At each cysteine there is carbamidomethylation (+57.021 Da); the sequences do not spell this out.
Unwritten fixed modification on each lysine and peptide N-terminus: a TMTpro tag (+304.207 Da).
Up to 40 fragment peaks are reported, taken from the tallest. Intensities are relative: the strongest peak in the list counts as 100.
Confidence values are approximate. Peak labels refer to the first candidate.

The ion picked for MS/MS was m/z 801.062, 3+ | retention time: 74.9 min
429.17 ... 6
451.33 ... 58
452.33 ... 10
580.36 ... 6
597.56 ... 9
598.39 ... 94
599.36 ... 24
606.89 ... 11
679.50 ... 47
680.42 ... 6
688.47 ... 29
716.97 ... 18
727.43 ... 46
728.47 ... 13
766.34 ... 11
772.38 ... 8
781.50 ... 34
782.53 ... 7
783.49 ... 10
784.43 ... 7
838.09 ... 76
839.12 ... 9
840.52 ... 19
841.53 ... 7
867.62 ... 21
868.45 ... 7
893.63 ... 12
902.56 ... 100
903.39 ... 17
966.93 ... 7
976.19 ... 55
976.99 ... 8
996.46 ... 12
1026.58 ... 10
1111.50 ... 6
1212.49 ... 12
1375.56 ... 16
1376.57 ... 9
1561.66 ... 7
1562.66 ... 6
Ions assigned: 451.33 = y1; 598.39 = y2; 727.43 = y3; 840.52 = y4; 1026.58 = y6; 996.46 = b7; 1111.50 = b8; 1212.49 = b9; 606.89 = b9++; 1375.56 = b10; 688.47 = b10++; 716.97 = b11++; 1561.66 = b12; 781.50 = b12++; 838.09 = b13++; 902.56 = b14++; 976.19 = b15++; 580.36 = y2-H2O; 679.50 = b10-H2O++; 772.38 = b12-H2O++; 893.63 = b14-H2O++; 966.93 = b15-H2O++; 452.33 = y1 iso1; 599.36 = y2 iso1; 728.47 = y3 iso1; 1376.57 = b10 iso1; 1562.66 = b12 iso1
Interpretation: GGGEDFEDTYGELEFK [confident]
Molecular formula: C95[13C]14H159N19[15N]4O37
Intensity explained: 86%
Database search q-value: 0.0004
Source protein: Sodium/calcium exchanger 3 (SLC8A3, P57103)
Residues: 575-590

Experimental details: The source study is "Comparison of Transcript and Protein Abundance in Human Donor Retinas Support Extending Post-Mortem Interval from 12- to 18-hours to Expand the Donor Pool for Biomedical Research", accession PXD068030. Sample source (organism): Homo sapiens. Recorded for this sample: material: retina (macular punch inferior to fovea); mixed in multiplex: post-mortem interval 12 h and 18 h, 7 donors; fraction: high pH fraction 20% acetonitrile. The sample was digested using trypsin. Instrument: Orbitrap Eclipse (fragmentation by CID). Fragment m/z values are accurate only to about 0.5.